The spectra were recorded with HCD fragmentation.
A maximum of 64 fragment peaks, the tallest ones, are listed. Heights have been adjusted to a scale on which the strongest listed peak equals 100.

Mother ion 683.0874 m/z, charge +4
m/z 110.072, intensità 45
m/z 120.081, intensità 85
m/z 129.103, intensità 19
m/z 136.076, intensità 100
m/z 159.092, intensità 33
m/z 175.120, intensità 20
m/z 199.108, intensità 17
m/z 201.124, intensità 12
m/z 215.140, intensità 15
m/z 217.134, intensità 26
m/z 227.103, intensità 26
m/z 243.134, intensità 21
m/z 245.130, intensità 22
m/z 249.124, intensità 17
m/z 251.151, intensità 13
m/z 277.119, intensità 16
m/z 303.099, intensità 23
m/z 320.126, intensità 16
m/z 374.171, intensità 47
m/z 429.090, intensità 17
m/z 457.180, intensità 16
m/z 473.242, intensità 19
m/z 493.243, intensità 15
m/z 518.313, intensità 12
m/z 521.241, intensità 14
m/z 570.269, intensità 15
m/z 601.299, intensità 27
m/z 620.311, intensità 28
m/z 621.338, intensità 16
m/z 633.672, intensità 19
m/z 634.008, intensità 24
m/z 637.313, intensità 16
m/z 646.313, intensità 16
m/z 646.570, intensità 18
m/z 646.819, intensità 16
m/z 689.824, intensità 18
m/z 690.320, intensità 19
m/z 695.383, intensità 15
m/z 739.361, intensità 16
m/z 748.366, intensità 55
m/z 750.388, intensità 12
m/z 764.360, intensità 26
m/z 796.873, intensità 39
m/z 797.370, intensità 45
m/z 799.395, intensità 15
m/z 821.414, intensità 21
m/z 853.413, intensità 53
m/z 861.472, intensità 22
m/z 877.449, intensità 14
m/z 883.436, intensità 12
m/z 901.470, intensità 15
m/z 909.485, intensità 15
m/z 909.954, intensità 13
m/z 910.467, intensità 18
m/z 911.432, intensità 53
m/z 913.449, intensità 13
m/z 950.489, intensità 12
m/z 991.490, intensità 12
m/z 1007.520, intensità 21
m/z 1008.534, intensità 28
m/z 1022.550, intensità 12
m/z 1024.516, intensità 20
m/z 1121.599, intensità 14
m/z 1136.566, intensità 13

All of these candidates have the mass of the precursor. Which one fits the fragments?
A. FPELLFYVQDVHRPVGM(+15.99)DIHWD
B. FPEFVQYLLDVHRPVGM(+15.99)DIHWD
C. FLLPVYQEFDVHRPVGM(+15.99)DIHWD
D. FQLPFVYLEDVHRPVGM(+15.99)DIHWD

Answer: B (FPEFVQYLLDVHRPVGM(+15.99)DIHWD).

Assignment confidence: 0.95
Ion assignments:
imm(H) 110.072
imm(F) 120.081
imm(Y) 136.076
imm(W) 159.092
int PE-CO 199.108
a2 217.134
int PE 227.103
b2 245.130
int EF-CO 249.124
int IH 251.151
int EF 277.119
y2 320.126
b3 374.171
y3 457.180
int PEFV 473.242
y12^3 493.243
b4 521.241
y4 570.269
int PEFVQ 601.299
b5 620.311
y11^2 689.824
y11^2+i 690.320
y12^2 739.361
b6 748.366
int PEFVQY 764.360
y13^2 796.873
y13^2+i 797.370
y14-CH4SO^2 821.414
y14^2 853.413
a7 883.436
y15^2 909.954
b7 911.432
y16^2 991.490
b8 1024.516